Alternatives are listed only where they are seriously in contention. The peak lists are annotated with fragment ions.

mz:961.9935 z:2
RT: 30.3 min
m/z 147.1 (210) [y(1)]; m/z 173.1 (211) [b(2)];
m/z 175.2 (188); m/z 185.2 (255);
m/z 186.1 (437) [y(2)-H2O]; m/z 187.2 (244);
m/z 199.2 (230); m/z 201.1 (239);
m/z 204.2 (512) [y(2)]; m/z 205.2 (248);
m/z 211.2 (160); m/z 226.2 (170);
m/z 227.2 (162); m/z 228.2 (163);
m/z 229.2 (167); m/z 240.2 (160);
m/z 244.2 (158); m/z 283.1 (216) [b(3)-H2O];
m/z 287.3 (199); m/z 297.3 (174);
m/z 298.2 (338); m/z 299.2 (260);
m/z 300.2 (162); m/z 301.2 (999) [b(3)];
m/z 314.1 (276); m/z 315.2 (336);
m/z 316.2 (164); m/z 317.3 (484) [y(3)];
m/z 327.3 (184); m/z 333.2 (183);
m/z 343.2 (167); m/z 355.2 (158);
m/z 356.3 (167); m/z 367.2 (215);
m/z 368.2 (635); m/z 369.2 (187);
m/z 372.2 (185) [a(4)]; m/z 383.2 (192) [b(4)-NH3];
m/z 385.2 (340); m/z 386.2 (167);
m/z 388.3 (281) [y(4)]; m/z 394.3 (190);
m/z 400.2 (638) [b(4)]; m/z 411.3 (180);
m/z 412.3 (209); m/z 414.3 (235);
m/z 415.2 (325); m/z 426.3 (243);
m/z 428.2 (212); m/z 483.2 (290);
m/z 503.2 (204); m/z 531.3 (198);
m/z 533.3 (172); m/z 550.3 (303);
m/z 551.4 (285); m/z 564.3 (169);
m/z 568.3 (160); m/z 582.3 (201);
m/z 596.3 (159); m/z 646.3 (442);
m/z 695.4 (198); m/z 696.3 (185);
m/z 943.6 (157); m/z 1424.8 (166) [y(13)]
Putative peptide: DGQVVEQGTHEELLALGK
Posterior probability: 0.90
Mods: none
Formula: C82H135N23O30
Precursor mass error: -1.1 ppm
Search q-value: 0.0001
Source protein: ABC-type xenobiotic transporter (551167, A0A7M7GX13)
Position in protein: 668-685
Organism: Apis mellifera
Residues whose order the peaks leave open: D1-G2, E6-L14

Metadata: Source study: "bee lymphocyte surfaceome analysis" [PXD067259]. Organism: Apis mellifera. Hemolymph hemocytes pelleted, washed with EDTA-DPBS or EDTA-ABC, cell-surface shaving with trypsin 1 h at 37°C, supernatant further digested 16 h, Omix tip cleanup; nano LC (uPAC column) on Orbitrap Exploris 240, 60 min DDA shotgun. Sample details: material: hemocytes; extract: cell-surface tryptic shaving peptides. Protein digestion was performed with trypsin. Acquisition: HCD on Orbitrap Exploris 240. Low-resolution MS/MS; allow 0.5 m/z on fragment masses.